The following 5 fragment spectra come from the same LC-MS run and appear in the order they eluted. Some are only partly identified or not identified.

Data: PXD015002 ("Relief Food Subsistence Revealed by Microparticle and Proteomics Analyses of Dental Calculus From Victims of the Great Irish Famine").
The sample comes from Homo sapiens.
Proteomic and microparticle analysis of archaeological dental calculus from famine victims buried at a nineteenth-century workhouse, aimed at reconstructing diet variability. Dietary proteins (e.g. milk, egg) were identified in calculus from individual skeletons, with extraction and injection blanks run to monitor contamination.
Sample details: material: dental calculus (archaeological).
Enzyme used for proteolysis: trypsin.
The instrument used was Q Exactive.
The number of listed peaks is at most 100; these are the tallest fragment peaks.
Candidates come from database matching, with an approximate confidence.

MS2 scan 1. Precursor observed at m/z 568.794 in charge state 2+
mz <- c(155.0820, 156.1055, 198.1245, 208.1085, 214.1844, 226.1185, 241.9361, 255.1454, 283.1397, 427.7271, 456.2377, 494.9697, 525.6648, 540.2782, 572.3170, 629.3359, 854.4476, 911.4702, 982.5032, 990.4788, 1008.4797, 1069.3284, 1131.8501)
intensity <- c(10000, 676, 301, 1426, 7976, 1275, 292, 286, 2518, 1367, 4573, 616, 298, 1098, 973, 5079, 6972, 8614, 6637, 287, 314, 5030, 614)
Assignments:
- y5, 572.3170
- y6, 629.3359
- y8, 854.4476
- y8++, 427.7271
- y9, 911.4702
- y9++, 456.2377
- y10, 982.5032
- y11++, 540.2782
- b2, 155.0820
- b3, 226.1185
- b4, 283.1397
- b11, 990.4788
- b3-H2O, 208.1085
- a3, 198.1245
- a4, 255.1454
Proposed peptides:
1. GPAGPQGPRGDK - firm, 99%
Formula: C47H77N17O16
Intensity explained: 76%
Protein match: Collagen alpha-1(I) chain (COL1A1, P02452)

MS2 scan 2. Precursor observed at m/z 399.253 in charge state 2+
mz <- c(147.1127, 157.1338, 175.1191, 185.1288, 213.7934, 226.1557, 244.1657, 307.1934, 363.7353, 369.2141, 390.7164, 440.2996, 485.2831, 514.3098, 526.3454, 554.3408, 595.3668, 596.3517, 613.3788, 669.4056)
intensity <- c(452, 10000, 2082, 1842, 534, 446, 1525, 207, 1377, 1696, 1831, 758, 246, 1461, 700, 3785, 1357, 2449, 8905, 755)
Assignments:
- y1, 147.1127
- y2, 244.1657
- y4, 514.3098
- y5, 613.3788
- y5++, 307.1934
- y6++, 363.7353
- b2, 185.1288
- b4, 440.2996
- b5, 554.3408
- y2-H2O, 226.1557
- y5-NH3, 596.3517
- a2, 157.1338
- a5, 526.3454
Proposed peptides:
1. ALVRNPK - firm, 99%
Formula: C35H64N12O9
Intensity explained: 80%

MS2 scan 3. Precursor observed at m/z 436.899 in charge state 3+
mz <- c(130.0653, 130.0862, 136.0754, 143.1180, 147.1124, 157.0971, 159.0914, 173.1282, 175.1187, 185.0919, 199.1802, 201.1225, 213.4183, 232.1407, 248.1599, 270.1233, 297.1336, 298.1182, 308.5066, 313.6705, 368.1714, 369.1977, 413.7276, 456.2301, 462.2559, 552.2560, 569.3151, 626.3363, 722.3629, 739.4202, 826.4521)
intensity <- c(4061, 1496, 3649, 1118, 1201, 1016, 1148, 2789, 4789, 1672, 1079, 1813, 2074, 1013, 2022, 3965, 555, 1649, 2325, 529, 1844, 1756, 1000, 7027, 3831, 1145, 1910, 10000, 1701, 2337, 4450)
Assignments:
- y1, 175.1187
- y2, 232.1407
- y3, 369.1977
- y4, 456.2301
- y6, 626.3363
- y6++, 313.6705
- b2, 201.1225
- a2, 173.1282
Proposed peptides:
1. LSPKC[Carbamidomethyl]PAVSHGR - fair, 75%

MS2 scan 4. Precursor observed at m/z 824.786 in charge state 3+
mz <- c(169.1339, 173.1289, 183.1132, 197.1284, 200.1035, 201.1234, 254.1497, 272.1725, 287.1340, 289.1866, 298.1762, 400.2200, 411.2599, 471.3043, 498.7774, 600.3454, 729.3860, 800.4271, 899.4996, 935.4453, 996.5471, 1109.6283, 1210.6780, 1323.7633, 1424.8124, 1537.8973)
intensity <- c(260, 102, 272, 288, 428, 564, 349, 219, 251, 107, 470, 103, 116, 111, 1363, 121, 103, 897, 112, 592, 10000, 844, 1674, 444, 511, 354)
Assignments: no assignments
Proposed peptides: no peptide assigned

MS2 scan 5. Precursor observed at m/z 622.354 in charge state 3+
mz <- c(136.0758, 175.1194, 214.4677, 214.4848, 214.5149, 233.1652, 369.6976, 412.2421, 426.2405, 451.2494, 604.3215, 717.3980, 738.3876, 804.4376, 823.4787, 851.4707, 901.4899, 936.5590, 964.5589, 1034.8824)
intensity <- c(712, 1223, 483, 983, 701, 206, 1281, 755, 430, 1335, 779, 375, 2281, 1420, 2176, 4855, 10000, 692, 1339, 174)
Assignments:
- y1, 175.1194
- y8, 851.4707
- y8++, 426.2405
- y9, 964.5589
- b8, 901.4899
- b8++, 451.2494
Proposed peptides:
1. ALEFVARNLFVKSAGSR - tentative, 55%